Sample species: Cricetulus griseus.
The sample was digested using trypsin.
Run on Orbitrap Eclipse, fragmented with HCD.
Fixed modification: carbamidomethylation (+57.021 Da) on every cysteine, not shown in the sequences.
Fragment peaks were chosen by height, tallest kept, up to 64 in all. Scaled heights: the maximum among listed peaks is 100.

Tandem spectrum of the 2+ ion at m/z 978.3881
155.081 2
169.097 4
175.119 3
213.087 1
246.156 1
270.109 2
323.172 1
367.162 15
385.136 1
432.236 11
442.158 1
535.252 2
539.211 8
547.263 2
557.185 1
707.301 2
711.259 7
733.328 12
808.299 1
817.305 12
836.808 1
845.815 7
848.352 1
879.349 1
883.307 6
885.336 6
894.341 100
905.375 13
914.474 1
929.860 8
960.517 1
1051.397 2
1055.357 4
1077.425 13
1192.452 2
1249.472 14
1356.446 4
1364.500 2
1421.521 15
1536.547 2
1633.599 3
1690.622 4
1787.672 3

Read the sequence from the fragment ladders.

The precursor m/z of 978.3881 at charge 2+ translates to a neutral mass of 1954.762 Da.

y series (read from the C-terminus; start 19.018, water plus a proton):
y1 175.119: +156.101 = R
y2 246.156: +71.037 = A
y3 432.236: +186.080 = W
y4 547.263: +115.027 = D
y? 733.328: +186.065 = a gap that fits W, or A + D, or E + G (order open)
y? 848.352: +115.024 = D
y? 905.375: +57.023 = G
y? 1077.425: +172.050 = a gap that fits D + G (order open)
y? 1192.452: +115.027 = D
y? 1249.472: +57.020 = G
y? 1364.500: +115.028 = D
y? 1421.521: +57.021 = G
y? 1536.547: +115.026 = D
y? 1633.599: +97.052 = P
y? 1690.622: +57.023 = G
y? 1787.672: +97.050 = P
Subtracting the last y ion from MH+: 168.10 = a gap that fits A + P (order open)

b ladder from the N-terminus, baseline proton = 1.007:
b2 169.097: +168.090 = a gap that fits A + P (order open)
b4 323.172: +154.075 = a gap that fits G + P (order open)
b6 535.252: +212.080 = a gap that fits D + P (order open)
b8 707.301: +172.049 = a gap that fits D + G (order open)
b10 879.349: +172.048 = a gap that fits D + G (order open)
b12 1051.397: +172.048 = a gap that fits D + G (order open)

These singly charged ions give only part of the sequence: {168.090}PGPDGDGD{172.048}GD{186.065}DWAR.

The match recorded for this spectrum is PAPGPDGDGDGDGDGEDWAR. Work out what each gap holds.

Gap 168.090 -> PA (168.090)
Gap 172.048 -> GD (172.048)
Gap 186.065 -> GE (186.064)
Peptide mass: 1954.757 Da (calculated).

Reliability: 99%
Identified fragments: [(155.08, "int PG"), (169.10, "b2"), (175.12, "y1"), (213.09, "int PD"), (246.16, "y2"), (270.11, "int GPD"), (323.17, "b4"), (367.16, "int PGPD"), (385.14, "int PDGD"), (432.24, "y3"), (442.16, "int PDGDG"), (535.25, "b6"), (539.21, "y10(2+)"), (547.26, "y4"), (557.19, "int PDGDGD"), (707.30, "b8"), (711.26, "y14(2+)"), (733.33, "y6"), (808.30, "y16-H2O(2+)"), (817.31, "y16(2+)"), (836.81, "y17-H2O(2+)"), (845.82, "y17(2+)"), (848.35, "y7"), (879.35, "b10"), (885.34, "y18-H2O(2+)"), (894.34, "y18(2+)"), (905.38, "y8"), (929.86, "y19(2+)"), (1051.40, "b12"), (1077.43, "y10"), (1192.45, "y11"), (1249.47, "y12"), (1364.50, "y13"), (1421.52, "y14"), (1536.55, "y15"), (1633.60, "y16"), (1690.62, "y17"), (1787.67, "y18")]